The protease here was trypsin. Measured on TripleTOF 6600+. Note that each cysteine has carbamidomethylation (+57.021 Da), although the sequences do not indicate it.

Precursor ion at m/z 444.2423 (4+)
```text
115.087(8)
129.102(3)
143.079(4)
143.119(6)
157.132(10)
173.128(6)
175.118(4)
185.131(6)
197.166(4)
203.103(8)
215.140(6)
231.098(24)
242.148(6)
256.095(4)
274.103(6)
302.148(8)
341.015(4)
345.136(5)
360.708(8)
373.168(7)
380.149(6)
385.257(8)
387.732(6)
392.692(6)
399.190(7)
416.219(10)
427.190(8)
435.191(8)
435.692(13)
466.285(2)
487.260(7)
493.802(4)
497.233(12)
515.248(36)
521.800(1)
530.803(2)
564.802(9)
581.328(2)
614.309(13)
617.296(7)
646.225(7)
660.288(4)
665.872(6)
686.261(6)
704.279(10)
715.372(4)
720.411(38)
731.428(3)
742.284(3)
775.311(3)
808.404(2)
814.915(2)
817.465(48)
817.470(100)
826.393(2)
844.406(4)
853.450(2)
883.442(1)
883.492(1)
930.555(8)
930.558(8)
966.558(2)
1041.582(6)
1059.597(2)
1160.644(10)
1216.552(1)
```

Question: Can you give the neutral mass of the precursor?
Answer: 1772.940 Da. Working: subtract the proton mass 1.00728 from the m/z, then multiply by 4.

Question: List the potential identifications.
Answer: AASDVAVTELPPTHPIR
Conf.: 99%

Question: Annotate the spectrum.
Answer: 175.118 = y1, 385.257 = y3, 720.411 = y6, 360.708 = y6^2, 817.470 = y7, 930.555 = y8, 1059.597 = y9, 1160.644 = y10, 665.872 = y12^2, 143.079 = b2, 345.136 = b4, 515.248 = b6, 614.309 = b7, 715.372 = b8, 844.406 = b9, 1041.582 = y9-18, 497.233 = b6-18, 826.393 = b9-18, 115.087 = a2, 203.103 = int TE-28, 231.098 = int TE, 256.095 = int ASD-18, 274.103 = int ASD